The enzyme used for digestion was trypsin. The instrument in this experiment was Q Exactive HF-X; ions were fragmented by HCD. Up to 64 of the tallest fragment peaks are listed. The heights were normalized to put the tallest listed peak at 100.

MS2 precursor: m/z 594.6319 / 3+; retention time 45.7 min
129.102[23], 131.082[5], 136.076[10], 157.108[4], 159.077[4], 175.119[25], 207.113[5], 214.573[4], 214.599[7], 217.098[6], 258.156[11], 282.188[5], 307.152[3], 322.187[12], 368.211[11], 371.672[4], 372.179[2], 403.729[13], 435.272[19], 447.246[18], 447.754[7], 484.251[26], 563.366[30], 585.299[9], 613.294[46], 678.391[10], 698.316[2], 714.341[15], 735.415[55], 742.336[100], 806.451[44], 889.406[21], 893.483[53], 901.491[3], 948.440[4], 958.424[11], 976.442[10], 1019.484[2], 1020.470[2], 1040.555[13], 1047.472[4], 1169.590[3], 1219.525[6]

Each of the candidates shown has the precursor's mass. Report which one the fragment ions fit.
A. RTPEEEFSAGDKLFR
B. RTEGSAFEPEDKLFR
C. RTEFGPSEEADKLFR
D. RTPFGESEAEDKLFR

The answer is RTPEEEFSAGDKLFR, option A. Match counts for b and y ions: 26 for A, 8 for B, 8 for C and 9 for D.

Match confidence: 99%
Fragment ions: 742.336 is b6; 735.415 is y6; 893.483 is y8; 613.294 is b5; 806.451 is y7; 563.366 is y4; 484.251 is b4; 175.119 is y1; 889.406 is b7; 435.272 is y3; 447.246 is y8^2+; 714.341 is y12^2+; 1040.555 is y9; 403.729 is y7^2+; 322.187 is y2; 958.424 is b8-H2O; 368.211 is y6^2+; 258.156 is b2; 976.442 is b8; 678.391 is y5; 585.299 is y10^2+; 1219.525 is b11; 131.082 is SA-CO internal; 282.188 is y4^2+; 157.108 is y1-H2O; 159.077 is SA internal; 371.672 is b6^2+; 1047.472 is b9; 948.440 is a8; 307.152 is b5^2+; 1169.590 is y10; 1019.484 is a9